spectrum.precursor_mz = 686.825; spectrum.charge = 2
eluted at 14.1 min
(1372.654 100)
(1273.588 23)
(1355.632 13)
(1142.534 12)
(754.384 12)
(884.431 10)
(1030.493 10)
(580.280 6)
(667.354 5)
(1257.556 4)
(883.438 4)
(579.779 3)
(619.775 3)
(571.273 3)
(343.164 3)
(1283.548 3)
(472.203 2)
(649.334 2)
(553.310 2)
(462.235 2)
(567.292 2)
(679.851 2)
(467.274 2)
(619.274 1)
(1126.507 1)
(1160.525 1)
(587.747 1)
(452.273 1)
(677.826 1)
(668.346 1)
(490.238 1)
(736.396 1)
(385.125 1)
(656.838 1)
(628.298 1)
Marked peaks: 553.310 (y4); 667.354 (y5); 754.384 (y6); 883.438 (y7); 1030.493 (y8); 579.779 (y9++); 1273.588 (y10); 343.164 (b3); 490.238 (b4); 619.274 (b5); 649.334 (y5-H2O); 571.273 (y9-NH3++); 628.298 (y10-H2O++); 462.235 (a4); 677.826 (p-H2O++); 1372.654 (p)
ID: VDQFESNSYKR, probability 0.99
PTMs: none
Backbone bonds with an ion: 7 of 10
Protein match: Uncharacterized conserved protein YtfP, gamma-glutamylcyclotransferase (GGCT)/AIG2-like family (SAMN05444388_102471, A0A1M6WXV4)
Position in protein: 78-88
Protein's organism: Flavobacterium johnsoniae
Neutral mass: 1371.635 Da
Residues the ladder does not order: S8-R11

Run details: The biological source of the sample is Flavobacterium johnsoniae. Proteins were subjected to digestion with trypsin. Tandem mass spectra were obtained on timsTOF Pro.